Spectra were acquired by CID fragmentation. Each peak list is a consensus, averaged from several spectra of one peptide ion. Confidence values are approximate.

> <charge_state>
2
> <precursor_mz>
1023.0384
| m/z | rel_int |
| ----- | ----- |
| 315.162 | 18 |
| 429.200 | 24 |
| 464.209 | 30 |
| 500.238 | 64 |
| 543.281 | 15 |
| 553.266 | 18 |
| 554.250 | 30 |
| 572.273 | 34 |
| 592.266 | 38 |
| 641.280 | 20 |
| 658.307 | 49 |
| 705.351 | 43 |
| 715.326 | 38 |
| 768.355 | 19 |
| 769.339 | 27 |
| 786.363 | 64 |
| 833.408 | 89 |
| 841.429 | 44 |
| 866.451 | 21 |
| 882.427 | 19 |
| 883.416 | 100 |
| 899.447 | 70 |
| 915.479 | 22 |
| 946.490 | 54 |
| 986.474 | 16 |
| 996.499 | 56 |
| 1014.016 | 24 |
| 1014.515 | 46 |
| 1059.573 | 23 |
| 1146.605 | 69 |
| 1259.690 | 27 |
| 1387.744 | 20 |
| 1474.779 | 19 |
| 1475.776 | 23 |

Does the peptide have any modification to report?
The answer is no.

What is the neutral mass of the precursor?
That works out to 2044.062 Da: (m/z − 1.00728) × 2.

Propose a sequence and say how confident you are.
SQVNAASGAISLIQLQEGMK
Chance of being right: 99%

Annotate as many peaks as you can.
ion	m/z
y(4)	464.209
y(5)	592.266
y(6)	705.351
y(7)	833.408
y(8)	946.490
y(9)	1059.573
y(10)	1146.605
y(11)	1259.690
y(13)	1387.744
y(14)	1474.779
y(18)^2+	915.479
b(3)	315.162
b(4)	429.200
b(5)	500.238
b(7)	658.307
b(8)	715.326
b(9)	786.363
b(10)	899.447
b(11)	986.474
b(6)-H2O	553.266
b(6)-NH3	554.250
b(7)-NH3	641.280
b(9)-H2O	768.355
b(9)-NH3	769.339
b(10)-NH3	882.427
precursor-H2O^2+	1014.016
precursor-NH3^2+	1014.515
y(14) iso1	1475.776

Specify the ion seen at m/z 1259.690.
m/z 1259.690, ion y(11), the last 11 residues (ISLIQLQEGMK), charge 1+.